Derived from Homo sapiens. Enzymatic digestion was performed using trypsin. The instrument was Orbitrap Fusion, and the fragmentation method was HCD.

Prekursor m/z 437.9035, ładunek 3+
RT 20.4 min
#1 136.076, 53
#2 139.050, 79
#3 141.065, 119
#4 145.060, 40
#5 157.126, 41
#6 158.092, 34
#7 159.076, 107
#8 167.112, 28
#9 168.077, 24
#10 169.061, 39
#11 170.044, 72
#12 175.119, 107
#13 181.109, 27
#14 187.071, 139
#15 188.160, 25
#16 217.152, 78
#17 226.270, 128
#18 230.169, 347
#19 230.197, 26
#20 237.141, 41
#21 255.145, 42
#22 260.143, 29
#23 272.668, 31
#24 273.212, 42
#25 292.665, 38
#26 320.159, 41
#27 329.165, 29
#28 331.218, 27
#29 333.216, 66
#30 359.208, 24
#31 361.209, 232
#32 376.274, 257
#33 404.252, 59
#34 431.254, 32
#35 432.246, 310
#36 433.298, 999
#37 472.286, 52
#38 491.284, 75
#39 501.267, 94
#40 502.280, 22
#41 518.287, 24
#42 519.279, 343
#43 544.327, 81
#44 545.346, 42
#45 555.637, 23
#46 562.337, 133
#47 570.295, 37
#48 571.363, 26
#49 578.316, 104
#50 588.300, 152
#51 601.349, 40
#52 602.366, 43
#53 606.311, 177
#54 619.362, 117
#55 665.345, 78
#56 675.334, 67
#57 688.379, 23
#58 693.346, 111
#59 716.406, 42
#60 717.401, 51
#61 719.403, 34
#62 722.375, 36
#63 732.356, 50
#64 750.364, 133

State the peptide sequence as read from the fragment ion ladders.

The neutral mass calculated from the precursor m/z 437.9035 and charge 3+ is 1310.689 Da.

The y ladder begins at 19.018 (water plus a proton) and is read from the C-terminus:
y1 376.274: +357.256 = K(+229.16)
y2 433.298: +57.024 = G
y3 562.337: +129.039 = E
y4 619.362: +57.025 = G
Between the last y ion and the whole peptide (MH+): 692.33 = a stretch that the mass alone does not identify

b-ion series, N-terminus onward, starting at 1.007 (a proton):
b1 361.209: +360.202 = M with the terminal +229.16
b2 432.246: +71.037 = A
b3 519.279: +87.033 = S
b4 606.311: +87.032 = S
b5 693.346: +87.035 = S
b6 750.364: +57.018 = G
From the last b ion up to MH+ less water: 543.32 = a gap that fits K(+229.16) + W (order open)

[TMT6plex]-MASSSGEGK[TMT6plex] matches; calculated mass 1310.691 Da.

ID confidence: 0.99
Explained peaks: {"141.065": "internal AS-H2O", "145.060": "internal SG", "159.076": "internal AS", "169.061": "internal GE-H2O", "187.071": "internal GE", "217.152": "y2++", "230.169": "tag ion", "272.668": "y3-H2O++", "333.216": "a1", "361.209": "b1", "376.274": "y1", "404.252": "a2", "432.246": "b2", "433.298": "y2", "491.284": "a3", "501.267": "b3-H2O", "519.279": "b3", "544.327": "y3-H2O", "562.337": "y3", "578.316": "a4", "588.300": "b4-H2O", "601.349": "y4-H2O", "606.311": "b4", "619.362": "y4", "665.345": "a5", "675.334": "b5-H2O", "688.379": "y5-H2O", "693.346": "b5", "732.356": "b6-H2O", "750.364": "b6"}